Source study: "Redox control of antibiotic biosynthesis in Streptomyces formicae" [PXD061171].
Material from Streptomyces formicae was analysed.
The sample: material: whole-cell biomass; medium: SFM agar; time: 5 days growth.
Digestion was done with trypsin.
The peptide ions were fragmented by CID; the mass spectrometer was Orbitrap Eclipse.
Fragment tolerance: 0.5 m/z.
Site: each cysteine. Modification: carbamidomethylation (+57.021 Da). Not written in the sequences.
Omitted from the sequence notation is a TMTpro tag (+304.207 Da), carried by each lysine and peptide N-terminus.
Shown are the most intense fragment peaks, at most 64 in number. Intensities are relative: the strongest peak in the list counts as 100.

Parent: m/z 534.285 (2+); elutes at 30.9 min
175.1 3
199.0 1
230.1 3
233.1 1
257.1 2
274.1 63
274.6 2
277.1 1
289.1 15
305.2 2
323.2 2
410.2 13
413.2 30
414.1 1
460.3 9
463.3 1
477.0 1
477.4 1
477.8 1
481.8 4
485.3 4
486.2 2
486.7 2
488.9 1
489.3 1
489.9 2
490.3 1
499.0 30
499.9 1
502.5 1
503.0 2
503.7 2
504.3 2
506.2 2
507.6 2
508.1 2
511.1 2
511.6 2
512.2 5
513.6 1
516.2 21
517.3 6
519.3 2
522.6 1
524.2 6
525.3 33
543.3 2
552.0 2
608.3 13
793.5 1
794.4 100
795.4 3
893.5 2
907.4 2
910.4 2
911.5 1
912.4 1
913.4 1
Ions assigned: {"175.1": "y1", "274.1": "y2", "460.3": "y4", "608.3": "b3", "794.4": "b5", "893.5": "b6", "257.1": "y2-17", "525.3": "precursor-18^2+", "795.4": "b5 isotope"}
Sequences that fit:
- STDADVR	75%